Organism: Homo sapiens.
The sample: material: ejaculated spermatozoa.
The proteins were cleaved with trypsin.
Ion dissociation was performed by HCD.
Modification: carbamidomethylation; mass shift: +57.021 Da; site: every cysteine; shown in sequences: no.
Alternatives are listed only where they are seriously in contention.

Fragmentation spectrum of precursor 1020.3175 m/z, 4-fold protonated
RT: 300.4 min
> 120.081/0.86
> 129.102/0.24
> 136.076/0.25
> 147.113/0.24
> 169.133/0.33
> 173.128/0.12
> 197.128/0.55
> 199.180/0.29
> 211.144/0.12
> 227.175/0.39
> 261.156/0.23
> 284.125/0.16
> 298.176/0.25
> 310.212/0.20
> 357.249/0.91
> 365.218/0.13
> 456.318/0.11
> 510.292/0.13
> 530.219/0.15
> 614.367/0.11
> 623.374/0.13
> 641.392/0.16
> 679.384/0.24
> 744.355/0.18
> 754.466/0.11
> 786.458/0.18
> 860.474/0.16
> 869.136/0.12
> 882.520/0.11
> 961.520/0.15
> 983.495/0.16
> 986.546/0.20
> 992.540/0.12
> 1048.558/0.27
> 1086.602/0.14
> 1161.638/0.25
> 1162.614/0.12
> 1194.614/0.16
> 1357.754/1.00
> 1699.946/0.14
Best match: LLVDSILQGFKPQIFPDAYTLTFIPVISTSETSVPLK
Probability: 90%
Mods: none | Precursor mass error: +1.9 ppm | Source protein: Schlafen-like protein 1 (SLFNL1, Q499Z3) | Protein positions: 283-319 | Protein's organism: Homo sapiens | Measured neutral mass: 4077.241 Da
Identified fragments:
| m/z | ion |
|---|---|
| 120.081 | immonium F |
| 129.102 | y1-H2O+ |
| 136.076 | immonium Y |
| 147.113 | y1+ |
| 169.133 | PV-CO internal |
| 197.128 | PV internal |
| 199.180 | a2+ |
| 211.144 | IP internal |
| 227.175 | b2+ |
| 284.125 | PDA internal |
| 310.212 | IPV internal |
| 357.249 | y3+ |
| 456.318 | y4+ |
| 510.292 | b5-H2O+ |
| 623.374 | b6-H2O+ |
| 641.392 | b6+ |
| 679.384 | y13++ |
| 754.466 | b7+ |
| 860.474 | y8+ |
| 882.520 | b8+ |
| 961.520 | y9+ |
| 1048.558 | y10+ |
| 1086.602 | b10+ |
| 1161.638 | y11+ |
| 1357.754 | y13+ |
| 1699.946 | b15+ |